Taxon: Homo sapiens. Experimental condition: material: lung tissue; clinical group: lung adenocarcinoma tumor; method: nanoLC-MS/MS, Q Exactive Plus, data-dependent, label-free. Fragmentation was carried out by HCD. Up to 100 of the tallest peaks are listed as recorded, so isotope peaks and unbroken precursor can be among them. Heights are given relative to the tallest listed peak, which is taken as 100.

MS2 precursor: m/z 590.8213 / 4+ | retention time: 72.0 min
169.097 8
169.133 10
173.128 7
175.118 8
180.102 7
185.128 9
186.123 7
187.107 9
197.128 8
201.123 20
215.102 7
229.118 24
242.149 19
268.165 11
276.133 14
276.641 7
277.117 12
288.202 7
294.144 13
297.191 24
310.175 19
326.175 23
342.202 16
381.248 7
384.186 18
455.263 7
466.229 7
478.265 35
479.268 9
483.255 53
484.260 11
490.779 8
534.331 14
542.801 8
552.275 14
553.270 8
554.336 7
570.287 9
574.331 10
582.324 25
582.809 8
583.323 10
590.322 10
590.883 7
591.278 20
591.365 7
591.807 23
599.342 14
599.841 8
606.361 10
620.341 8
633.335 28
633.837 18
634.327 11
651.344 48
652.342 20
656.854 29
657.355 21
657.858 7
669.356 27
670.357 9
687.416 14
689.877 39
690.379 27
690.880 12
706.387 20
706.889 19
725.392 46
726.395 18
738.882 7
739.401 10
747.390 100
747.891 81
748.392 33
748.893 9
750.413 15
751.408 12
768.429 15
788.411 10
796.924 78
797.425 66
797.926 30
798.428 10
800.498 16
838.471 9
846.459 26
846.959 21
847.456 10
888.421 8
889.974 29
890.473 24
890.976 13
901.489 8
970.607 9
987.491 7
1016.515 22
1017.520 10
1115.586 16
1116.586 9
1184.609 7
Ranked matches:
* VPTANVSVVDLTC(cam)RLEKPAKY, almost certain
Explained peaks:
- 310.18: y2
- 478.27: y4
- 606.36: y5
- 582.81: y9^2
- 633.34: y10^2
- 689.88: y11^2
- 747.39: y12^2
- 796.92: y13^2
- 846.46: y14^2
- 889.97: y15^2
- 197.13: b2
- 483.26: b5
- 582.32: b6
- 669.36: b7
- 768.43: b8
- 738.88: y12-NH3^2
- 788.41: y13-NH3^2
- 466.23: b5-NH3
- 651.34: b7-H2O
- 750.41: b8-H2O
- 169.13: a2
- 455.26: a5
- 169.10: int. PA
- 187.11: int. VS
- 201.12: int. DL-CO
- 215.10: int. VD
- 229.12: int. DL
- 297.19: int. KPA
- 384.19: int. PTAN
- 570.29: int. PTANVS
- 479.27: y4 isotope
- 484.26: b5 isotope
- 583.32: b6 isotope
- 633.84: y10^2 isotope
- 652.34: b7-H2O isotope
- 670.36: b7 isotope
- 690.38: y11^2 isotope
- 690.88: y11^2 2nd isotope
- 747.89: y12^2 isotope
- 748.39: y12^2 2nd isotope
- 748.89: y12^2 3rd isotope
- 797.43: y13^2 isotope
- 797.93: y13^2 2nd isotope
- 798.43: y13^2 3rd isotope
- 846.96: y14^2 isotope
- 847.46: y14^2 2nd isotope
- 890.47: y15^2 isotope
- 890.98: y15^2 2nd isotope